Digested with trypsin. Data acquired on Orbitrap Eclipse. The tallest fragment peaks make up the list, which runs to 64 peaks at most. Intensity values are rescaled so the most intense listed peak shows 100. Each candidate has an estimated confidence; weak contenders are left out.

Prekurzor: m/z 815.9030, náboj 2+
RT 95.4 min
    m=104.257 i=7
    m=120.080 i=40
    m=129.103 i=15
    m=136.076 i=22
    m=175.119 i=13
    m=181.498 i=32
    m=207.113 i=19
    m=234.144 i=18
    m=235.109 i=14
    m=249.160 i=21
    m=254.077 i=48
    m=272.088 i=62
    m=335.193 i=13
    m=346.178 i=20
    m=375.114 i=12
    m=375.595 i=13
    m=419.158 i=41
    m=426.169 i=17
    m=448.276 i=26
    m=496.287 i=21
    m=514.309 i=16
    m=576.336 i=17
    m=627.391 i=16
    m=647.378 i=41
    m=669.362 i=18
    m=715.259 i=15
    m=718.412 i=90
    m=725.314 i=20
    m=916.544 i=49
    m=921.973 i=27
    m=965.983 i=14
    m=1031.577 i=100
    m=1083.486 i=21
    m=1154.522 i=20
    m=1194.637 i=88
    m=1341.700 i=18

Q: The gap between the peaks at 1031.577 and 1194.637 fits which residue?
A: Difference 163.060, in line with tyrosine (Y) (residue mass 163.063).

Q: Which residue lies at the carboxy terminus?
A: K, lysine.

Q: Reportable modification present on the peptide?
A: No reportable modification.

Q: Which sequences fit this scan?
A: DSSFYDVVAAQLTSK
Confidence in the match: 0.99

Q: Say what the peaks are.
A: 120.080 [Imm-F], 129.103 [y1-H2O], 136.076 [Imm-Y], 207.113 [SF-CO internal], 234.144 [y2], 235.109 [SF internal], 272.088 [b3-H2O], 335.193 [y3], 419.158 [b4-H2O], 426.169 [FYD internal], 448.276 [y4], 576.336 [y5], 647.378 [y6], 715.259 [b6], 718.412 [y7], 916.544 [y9], 1031.577 [y10], 1194.637 [y11], 1341.700 [y12]

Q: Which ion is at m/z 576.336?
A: That peak, m/z 576.336, is y5: the last 5 residues (QLTSK), charge 1+.

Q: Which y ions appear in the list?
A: y2, y3, y4, y5, y6, y7, y9, y10, y11 and y12.